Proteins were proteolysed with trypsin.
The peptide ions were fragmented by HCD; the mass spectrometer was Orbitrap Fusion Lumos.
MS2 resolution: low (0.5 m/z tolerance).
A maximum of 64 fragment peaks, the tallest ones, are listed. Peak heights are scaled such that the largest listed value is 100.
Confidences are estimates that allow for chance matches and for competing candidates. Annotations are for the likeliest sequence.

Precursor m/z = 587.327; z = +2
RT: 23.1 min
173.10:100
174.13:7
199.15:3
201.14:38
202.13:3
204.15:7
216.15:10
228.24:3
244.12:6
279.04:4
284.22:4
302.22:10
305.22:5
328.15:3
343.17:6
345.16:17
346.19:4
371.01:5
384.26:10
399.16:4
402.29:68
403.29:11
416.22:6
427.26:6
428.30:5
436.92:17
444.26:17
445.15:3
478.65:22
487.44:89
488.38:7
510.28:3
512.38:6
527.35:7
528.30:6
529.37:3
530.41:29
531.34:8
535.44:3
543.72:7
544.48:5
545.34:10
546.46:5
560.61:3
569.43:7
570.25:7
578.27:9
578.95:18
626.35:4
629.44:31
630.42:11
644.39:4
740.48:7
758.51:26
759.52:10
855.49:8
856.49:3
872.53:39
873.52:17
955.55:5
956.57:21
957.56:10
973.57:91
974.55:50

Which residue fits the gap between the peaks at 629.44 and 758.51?
The gap amounts to 129.07; the matching residue is glutamate (E) at residue mass 129.04.

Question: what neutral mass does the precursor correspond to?
The calculation (m/z − 1.00728) × 2 returns 1172.639 Da.

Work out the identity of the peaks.
204.15 (y2); 305.22 (y3); 402.29 (y4); 530.41 (y5); 629.44 (y6); 758.51 (y7); 872.53 (y8); 436.92 (y8^2); 973.57 (y9); 487.44 (y9^2); 201.14 (b2); 302.22 (b3); 416.22 (b4); 545.34 (b5); 644.39 (b6); 384.26 (y4-18); 512.38 (y5-18); 740.48 (y7-18); 855.49 (y8-17); 955.55 (y9-18); 956.57 (y9-17); 284.22 (b3-18); 399.16 (b4-17); 527.35 (b5-18); 626.35 (b6-18); 173.10 (a2); 578.27 (precursor-18^2); 403.29 (y4 isotope); 531.34 (y5 isotope); 546.46 (b5 isotope); 630.42 (y6 isotope); 759.52 (y7 isotope); 856.49 (y8-17 isotope); 873.52 (y8 isotope); 957.56 (y9-17 isotope); 974.55 (y9 isotope)

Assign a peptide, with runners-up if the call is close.
SITNEVKPTGK
Confidence: 99%

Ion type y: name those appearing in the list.
y2, y3, y4, y5, y6, y7, y8 and y9.